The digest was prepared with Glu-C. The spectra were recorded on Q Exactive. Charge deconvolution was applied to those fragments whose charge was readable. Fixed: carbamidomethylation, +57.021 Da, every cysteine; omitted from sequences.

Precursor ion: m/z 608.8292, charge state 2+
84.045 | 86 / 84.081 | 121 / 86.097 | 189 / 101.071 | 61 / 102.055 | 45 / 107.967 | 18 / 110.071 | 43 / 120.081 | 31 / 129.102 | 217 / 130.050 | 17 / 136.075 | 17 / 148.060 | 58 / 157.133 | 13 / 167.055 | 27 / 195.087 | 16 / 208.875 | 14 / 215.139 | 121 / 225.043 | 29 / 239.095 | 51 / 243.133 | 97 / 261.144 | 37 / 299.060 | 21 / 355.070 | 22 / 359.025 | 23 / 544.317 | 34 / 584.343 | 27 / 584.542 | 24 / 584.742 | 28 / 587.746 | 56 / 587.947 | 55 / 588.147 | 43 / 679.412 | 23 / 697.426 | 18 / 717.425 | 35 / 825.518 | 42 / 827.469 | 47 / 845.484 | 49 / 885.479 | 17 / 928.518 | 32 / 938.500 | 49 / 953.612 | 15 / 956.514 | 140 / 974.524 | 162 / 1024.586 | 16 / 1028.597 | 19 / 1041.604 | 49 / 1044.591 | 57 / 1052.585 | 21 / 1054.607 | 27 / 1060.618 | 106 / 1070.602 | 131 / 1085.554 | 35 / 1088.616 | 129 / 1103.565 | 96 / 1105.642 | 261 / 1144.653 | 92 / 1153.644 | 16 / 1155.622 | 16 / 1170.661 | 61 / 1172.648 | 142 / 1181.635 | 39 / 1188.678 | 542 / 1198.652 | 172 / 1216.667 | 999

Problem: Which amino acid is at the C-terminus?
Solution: It is glutamate (E).

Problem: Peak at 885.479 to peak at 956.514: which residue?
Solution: Spacing 71.035 -> alanine (A), residue mass 71.037.

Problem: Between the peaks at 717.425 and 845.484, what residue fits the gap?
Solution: The gap is 128.059, which matches glutamine (Q), residue mass 128.059.

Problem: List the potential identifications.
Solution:
1. LEEQTRKALE 99%

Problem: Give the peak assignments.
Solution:
ion	m/z
y1 +E	148.060
y2 +L	261.144
y6	717.425
y7 +Q	845.484
y8 +E	974.524
y9 +E	1103.565
b2 +LE	243.133
b7	885.479
b8 +A	956.514
y1-H2O	130.050
y7-H2O	827.469
y9-H2O	1085.554
b8-H2O	938.500
a2	215.139
a8	928.518
Imm-E-H2O	84.045
Imm-K-NH3	84.081
Imm-L/I	86.097
Imm-Q	101.071
Imm-E	102.055

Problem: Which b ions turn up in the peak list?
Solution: b2, b7 and b8.

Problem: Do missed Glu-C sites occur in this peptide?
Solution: 2, after E2 and E3.

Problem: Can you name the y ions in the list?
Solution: y1, y2, y6, y7, y8 and y9.